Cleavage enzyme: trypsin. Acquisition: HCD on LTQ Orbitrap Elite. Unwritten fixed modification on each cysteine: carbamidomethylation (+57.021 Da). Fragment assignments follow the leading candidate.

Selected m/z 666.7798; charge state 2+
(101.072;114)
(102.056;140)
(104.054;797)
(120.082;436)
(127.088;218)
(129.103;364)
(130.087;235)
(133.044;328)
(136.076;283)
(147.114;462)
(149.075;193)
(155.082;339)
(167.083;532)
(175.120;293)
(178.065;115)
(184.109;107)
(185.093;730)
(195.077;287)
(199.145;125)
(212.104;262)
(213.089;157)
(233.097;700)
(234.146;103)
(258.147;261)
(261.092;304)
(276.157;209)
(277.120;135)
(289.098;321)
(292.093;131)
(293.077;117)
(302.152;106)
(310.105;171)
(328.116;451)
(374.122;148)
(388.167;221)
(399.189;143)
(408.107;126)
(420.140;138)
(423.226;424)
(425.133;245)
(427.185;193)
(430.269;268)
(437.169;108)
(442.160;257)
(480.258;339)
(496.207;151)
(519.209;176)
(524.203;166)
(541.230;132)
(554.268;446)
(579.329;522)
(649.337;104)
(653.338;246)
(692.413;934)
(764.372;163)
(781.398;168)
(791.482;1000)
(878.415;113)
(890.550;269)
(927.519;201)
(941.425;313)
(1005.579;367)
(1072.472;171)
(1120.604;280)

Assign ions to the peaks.
147.114  y1
276.157  y2
423.226  y3
554.268  y4
653.338  y5
781.398  y6
941.425  y7
1072.472  y8
261.092  b2
129.103  y1-H2O
130.087  y1-NH3
258.147  y2-H2O
764.372  y6-NH3
374.122  b3-H2O
102.056  a1
233.097  a2
388.167  internal CQV
420.140  internal MCQ
519.209  internal MCQV
101.072  Q immonium
104.054  M immonium
120.082  F immonium
133.044  C(cam) immonium

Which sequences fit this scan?
* EMMCQVMFEK 99%
Probable co-eluting peptide: NPDDVVIVAAYR (2+), giving y1 175.120, b2 212.104, b4 442.160, y4 480.258, b5 541.230, y5 579.329, y6 692.413, y7 791.482, y8 890.550, y9 1005.579, y10 1120.604